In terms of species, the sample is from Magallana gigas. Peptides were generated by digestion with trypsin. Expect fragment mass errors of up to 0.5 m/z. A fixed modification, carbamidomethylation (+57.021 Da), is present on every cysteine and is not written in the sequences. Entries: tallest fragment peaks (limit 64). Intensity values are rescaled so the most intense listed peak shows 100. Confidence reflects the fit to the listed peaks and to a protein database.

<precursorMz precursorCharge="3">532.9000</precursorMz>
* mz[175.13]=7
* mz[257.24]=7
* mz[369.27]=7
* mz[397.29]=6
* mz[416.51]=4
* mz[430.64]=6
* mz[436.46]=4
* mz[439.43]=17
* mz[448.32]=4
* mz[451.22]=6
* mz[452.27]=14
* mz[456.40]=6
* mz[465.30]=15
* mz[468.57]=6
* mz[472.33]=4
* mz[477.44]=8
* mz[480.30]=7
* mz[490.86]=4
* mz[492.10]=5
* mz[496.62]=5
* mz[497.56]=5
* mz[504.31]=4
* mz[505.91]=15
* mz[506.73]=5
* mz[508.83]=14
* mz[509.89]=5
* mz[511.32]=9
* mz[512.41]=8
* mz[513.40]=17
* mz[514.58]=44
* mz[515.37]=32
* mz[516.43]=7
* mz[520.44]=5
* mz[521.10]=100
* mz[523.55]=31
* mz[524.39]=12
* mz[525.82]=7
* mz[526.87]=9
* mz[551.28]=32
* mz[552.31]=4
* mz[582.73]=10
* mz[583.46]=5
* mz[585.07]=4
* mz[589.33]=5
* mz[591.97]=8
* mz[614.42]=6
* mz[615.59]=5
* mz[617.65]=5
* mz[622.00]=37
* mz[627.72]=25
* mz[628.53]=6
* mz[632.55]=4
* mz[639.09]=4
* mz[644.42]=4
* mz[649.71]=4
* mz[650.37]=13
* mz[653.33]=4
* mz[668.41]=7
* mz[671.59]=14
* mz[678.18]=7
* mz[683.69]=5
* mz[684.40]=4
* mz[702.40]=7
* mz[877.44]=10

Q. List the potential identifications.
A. HGFCSLGTSVDCTR - confident

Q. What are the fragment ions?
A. 175.13 (y1+), 551.28 (y4+), 650.37 (y5+), 448.32 (y8++), 589.33 (b5+), 702.40 (b6+), 523.55 (b10++), 877.44 (y8-H2O+), 439.43 (y8-H2O++), 465.30 (b9-H2O++), 552.31 (y4+ 13C)

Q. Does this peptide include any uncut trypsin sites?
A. Missed cleavages: none.

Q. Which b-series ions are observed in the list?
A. b5, b6 and b10.

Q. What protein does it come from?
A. 4-hydroxybutyrate coenzyme A transferase (CGI_10021542, K1RBG5), residues 161 to 174; number of other genes with the same peptide: 1.

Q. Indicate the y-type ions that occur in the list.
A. y1, y4, y5 and y8.